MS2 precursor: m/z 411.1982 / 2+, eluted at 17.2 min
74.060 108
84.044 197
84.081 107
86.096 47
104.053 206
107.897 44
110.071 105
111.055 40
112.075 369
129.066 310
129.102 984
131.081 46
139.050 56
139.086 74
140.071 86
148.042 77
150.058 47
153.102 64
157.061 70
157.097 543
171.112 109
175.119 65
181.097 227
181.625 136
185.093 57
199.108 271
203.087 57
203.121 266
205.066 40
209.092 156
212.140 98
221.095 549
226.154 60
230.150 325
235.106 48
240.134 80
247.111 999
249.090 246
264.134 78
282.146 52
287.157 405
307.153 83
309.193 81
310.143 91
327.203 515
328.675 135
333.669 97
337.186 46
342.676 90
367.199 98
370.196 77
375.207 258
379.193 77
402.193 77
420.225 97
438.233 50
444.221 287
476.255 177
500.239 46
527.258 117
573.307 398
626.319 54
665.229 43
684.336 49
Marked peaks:
| m/z | ion |
|---|---|
| 247.11 | y2 |
| 221.10 | a2 |
| 327.20 | internal-PTK |
| 287.16 | y5(2+) |
| 573.31 | y5 |
| 375.21 | y3 |
| 249.09 | b2 |
| 104.05 | imm(M) |
| 476.26 | y4 |
| 328.68 | y6-H2O(2+) |
| 74.06 | imm(T) |
| 84.08 | imm(K-NH3) |
| 309.19 | internal-PTK-H2O |
| 402.19 | p-H2O(2+) |
| 185.09 | b2-CH4SO |
| 282.15 | b3-CH4SO |
| 150.06 | y1 |
Peptide candidates:
* M[+15.9949]TPTKPM [very strong, 99%]
Modified residues: oxidation on M1
Mass error: -0.5 ppm
Measured neutral mass: 820.382 Da
Specificity: one end was not made by the enzyme
Residues whose order the peaks leave open: M1-T2

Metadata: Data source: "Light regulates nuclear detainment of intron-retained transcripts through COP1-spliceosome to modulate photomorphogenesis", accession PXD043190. Sampled organism(s): Arabidopsis thaliana. Conditions of this sample: genotype: DCS1 overexpression (YFP tag); treatment: immunoprecipitation bait DCS1 (YFP tag). The protease used was trypsin. The mass spectrometer used was Orbitrap Fusion, with HCD as the fragmentation method.